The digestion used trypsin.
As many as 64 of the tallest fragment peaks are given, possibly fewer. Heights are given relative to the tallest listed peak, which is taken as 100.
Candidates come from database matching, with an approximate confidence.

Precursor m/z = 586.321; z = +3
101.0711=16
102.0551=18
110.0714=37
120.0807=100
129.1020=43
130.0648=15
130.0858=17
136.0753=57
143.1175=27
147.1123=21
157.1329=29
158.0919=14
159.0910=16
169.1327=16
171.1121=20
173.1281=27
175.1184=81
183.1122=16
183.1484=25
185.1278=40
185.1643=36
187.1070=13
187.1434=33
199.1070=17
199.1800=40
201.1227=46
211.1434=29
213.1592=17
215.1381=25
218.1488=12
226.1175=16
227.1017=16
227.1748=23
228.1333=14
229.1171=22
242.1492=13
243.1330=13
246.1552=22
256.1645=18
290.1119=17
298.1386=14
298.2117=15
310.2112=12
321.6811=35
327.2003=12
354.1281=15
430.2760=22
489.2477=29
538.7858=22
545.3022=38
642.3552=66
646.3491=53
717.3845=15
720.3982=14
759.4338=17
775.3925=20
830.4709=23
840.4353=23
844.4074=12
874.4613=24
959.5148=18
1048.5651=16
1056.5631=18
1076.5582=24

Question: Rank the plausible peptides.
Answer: ILSSAGATPEALSEALAR
Match probability: 0.99

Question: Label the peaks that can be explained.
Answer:
- immonium E, 102.0551
- y1-17, 158.0919
- y1, 175.1184
- a2, 199.1800
- b2, 227.1748
- y2, 246.1552
- int(ALA), 256.1645
- int(PEA), 298.1386
- y4, 430.2760
- y6, 646.3491
- y7, 759.4338
- y8, 830.4709
- y9, 959.5148
- y10, 1056.5631

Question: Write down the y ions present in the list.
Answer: y1, y2, y4, y6, y7, y8, y9 and y10.

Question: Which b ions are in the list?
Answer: b2.

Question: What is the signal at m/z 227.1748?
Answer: Ion: b2. m/z: 227.1748. Corresponds to the first 2 residues (IL), charge 1+.

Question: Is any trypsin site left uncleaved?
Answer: Zero.